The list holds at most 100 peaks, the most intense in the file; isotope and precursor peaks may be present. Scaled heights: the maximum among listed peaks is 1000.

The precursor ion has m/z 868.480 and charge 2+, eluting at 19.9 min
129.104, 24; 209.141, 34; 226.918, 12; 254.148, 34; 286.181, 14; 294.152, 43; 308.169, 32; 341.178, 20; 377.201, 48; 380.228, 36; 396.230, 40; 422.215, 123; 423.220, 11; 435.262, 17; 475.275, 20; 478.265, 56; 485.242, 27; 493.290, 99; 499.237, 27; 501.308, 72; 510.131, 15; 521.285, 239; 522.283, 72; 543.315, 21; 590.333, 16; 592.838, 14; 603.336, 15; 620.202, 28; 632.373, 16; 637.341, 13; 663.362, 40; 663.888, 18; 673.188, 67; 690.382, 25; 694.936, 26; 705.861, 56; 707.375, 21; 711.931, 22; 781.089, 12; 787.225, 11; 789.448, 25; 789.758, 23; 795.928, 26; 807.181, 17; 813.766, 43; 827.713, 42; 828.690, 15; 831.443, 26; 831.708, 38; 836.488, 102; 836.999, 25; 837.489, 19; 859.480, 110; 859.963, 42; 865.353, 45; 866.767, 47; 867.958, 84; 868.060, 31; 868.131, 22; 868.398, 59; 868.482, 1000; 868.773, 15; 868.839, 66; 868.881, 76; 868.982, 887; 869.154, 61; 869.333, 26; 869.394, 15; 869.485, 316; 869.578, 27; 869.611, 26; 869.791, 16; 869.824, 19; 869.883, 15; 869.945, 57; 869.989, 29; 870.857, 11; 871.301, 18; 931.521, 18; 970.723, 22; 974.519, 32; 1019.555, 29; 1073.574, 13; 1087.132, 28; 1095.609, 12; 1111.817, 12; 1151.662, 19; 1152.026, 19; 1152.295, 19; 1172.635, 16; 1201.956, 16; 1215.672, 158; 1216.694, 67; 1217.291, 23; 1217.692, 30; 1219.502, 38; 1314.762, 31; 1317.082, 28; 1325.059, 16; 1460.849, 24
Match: VNAHVPVNVVATIQM[+15.9949]K - 0.90
PTMs: oxidation on M15; Elemental formula: C76H130N22O22S; Intensity explained: 35%; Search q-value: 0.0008; Order taken from the database: V1-H4, P6-V7, A11-I13, M15-K16
Annotation:
prec++ 868.482
b5 521.285
y11 1215.672
b4 422.215
prec-H2O++ 859.480
a5 493.290
y2 294.152
prec-NH3++ 859.963
internal-AHV 308.169
b13 1314.762
y9 1019.555
b8 831.443
y1-H2O 129.104
y6 707.375
b4 13C 423.220

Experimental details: The proteins were cleaved with trypsin. How were the ions fragmented? By CID.